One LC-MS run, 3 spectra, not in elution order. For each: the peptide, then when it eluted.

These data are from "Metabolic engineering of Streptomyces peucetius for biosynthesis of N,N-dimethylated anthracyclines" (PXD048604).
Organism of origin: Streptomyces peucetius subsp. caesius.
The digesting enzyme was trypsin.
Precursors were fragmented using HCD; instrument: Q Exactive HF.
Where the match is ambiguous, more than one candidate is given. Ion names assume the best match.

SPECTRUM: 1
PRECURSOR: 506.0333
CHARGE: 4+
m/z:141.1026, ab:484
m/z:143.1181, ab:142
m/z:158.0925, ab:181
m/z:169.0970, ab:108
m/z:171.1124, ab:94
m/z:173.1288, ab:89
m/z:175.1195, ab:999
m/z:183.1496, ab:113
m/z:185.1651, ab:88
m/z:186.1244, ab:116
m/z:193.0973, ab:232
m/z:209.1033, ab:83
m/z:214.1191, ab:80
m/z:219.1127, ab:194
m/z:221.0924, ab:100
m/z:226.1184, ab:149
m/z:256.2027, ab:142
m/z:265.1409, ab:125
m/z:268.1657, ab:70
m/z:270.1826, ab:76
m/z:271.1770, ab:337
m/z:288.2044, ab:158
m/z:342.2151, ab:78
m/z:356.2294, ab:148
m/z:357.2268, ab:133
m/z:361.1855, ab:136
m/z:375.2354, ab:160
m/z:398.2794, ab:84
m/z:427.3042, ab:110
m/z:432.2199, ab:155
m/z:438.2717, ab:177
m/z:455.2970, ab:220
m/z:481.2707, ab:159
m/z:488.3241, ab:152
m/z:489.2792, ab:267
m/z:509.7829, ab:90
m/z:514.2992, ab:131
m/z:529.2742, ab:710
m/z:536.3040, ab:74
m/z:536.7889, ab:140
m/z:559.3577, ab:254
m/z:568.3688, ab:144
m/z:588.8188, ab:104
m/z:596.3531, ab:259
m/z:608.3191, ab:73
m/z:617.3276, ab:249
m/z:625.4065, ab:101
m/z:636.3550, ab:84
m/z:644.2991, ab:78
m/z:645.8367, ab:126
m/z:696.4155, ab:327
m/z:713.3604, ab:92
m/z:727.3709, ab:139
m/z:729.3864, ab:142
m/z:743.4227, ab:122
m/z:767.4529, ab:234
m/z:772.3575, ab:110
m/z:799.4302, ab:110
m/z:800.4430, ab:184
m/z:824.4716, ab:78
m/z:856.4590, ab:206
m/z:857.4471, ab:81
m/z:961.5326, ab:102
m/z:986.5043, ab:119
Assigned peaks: 175.1195 (y1), 288.2044 (y2), 375.2354 (y3), 488.3241 (y4), 559.3577 (y5), 696.4155 (y6), 767.4529 (y7), 961.5326 (y9), 481.2707 (y9^2), 588.8188 (y11^2), 617.3276 (y12^2), 727.3709 (y14^2), 186.1244 (b1), 356.2294 (b3), 455.2970 (b4), 625.4065 (b6), 158.0925 (y1-NH3), 271.1770 (y2-NH3), 357.2268 (y3-H2O), 536.7889 (y10-NH3^2), 608.3191 (y12-H2O^2), 268.1657 (b2-NH3), 438.2717 (b4-NH3), 427.3042 (a4), 143.1181 (int VA-CO), 171.1124 (int VA), 193.0973 (int GY-CO), 209.1033 (int HA), 221.0924 (int GY), 270.1826 (int VAV)
Proposed peptide: [Carbamidomethyl]-KVAVIGYGSQGHAHALSLR
Assignment confidence: 0.90
Retention time: 32.2 min

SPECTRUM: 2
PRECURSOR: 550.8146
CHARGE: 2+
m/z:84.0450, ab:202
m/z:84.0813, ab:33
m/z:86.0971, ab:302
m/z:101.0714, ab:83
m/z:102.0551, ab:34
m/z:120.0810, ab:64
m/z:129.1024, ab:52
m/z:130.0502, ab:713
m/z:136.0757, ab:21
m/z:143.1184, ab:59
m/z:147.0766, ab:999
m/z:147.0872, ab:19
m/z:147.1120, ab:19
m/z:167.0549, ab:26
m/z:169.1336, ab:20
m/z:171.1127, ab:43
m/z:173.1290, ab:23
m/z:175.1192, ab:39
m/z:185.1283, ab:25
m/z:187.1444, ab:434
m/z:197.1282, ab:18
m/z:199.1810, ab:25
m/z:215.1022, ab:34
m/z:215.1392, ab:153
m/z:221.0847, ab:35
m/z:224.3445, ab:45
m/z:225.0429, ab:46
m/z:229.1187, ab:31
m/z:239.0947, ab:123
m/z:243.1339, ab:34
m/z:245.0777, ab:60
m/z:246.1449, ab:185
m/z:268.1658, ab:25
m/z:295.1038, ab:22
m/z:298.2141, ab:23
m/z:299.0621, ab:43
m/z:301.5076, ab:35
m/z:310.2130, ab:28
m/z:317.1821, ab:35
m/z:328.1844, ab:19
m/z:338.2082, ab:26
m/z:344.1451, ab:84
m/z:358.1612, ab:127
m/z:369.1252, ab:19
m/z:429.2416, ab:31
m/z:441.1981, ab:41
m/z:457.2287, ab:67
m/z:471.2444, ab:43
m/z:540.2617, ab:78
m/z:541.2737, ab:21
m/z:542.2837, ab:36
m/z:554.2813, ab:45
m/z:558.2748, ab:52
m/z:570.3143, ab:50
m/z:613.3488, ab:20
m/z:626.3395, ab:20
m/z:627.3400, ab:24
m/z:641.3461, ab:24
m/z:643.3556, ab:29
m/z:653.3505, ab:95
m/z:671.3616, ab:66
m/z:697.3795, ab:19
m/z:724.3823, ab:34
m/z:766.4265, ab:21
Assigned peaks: 147.0766 (y1), 246.1449 (y2), 317.1821 (y3), 215.1392 (b2), 558.2748 (b5), 671.3616 (b6), 130.0502 (y1-NH3), 229.1187 (y2-NH3), 197.1282 (b2-H2O), 540.2617 (b5-H2O), 653.3505 (b6-H2O), 187.1444 (a2), 143.1184 (int AV-CO), 171.1127 (int AV), 185.1283 (int IA), 215.1022 (int VD), 243.1339 (int EL), 245.0777 (int DE), 298.2141 (int LIA), 328.1844 (int IVD), 344.1451 (int VDE), 358.1612 (int DEL), 457.2287 (int IVDE), 471.2444 (int DELI), 84.0450 (imm. E-H2O), 86.0971 (imm. L/I), 101.0714 (imm. Q), 102.0551 (imm. E)
Proposed peptide: TIVDELIAVQ
Assignment confidence: 0.99
Retention time: 59.9 min

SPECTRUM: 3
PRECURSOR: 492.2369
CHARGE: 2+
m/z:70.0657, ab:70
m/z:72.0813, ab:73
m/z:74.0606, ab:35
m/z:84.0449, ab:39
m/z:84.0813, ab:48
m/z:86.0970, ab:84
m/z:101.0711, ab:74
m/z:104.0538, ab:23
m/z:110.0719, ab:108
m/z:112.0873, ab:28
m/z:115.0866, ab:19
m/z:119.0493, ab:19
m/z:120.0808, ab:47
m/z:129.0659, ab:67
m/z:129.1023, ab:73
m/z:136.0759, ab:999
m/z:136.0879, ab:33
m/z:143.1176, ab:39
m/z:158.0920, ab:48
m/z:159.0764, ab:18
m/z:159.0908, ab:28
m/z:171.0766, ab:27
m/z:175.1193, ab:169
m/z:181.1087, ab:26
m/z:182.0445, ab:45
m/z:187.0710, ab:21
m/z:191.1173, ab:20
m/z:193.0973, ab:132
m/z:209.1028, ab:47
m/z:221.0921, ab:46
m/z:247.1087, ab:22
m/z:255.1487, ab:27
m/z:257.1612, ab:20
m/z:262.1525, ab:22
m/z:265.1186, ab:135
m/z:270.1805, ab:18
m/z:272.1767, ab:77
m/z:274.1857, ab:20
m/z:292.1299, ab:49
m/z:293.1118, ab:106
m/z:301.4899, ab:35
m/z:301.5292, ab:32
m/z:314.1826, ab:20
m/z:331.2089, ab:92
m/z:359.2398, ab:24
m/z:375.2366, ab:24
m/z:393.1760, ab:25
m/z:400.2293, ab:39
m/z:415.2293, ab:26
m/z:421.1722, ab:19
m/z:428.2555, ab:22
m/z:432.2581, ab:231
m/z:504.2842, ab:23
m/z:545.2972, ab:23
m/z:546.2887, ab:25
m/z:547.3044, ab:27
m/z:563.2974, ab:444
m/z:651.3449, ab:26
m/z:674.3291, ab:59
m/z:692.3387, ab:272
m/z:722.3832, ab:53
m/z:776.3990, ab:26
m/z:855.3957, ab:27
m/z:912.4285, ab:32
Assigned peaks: 175.1193 (y1), 274.1857 (y2), 331.2089 (y3), 432.2581 (y4), 563.2974 (y5), 692.3387 (y6), 855.3957 (y7), 912.4285 (y8), 129.0659 (b2), 292.1299 (b3), 421.1722 (b4), 158.0920 (y1-NH3), 257.1612 (y2-NH3), 314.1826 (y3-NH3), 415.2293 (y4-NH3), 674.3291 (y6-H2O), 101.0711 (a2), 393.1760 (a4), 159.0764 (int TG), 193.0973 (int GY-CO), 221.0921 (int GY), 265.1186 (int YE-CO), 293.1118 (int YE), 72.0813 (imm. V), 74.0606 (imm. T), 84.0449 (imm. E-H2O), 104.0538 (imm. M), 112.0873 (imm. R-NH3), 136.0759 (imm. Y)
Proposed peptide: AGYEMTGVR
Assignment confidence: 0.99
Retention time: 27.6 min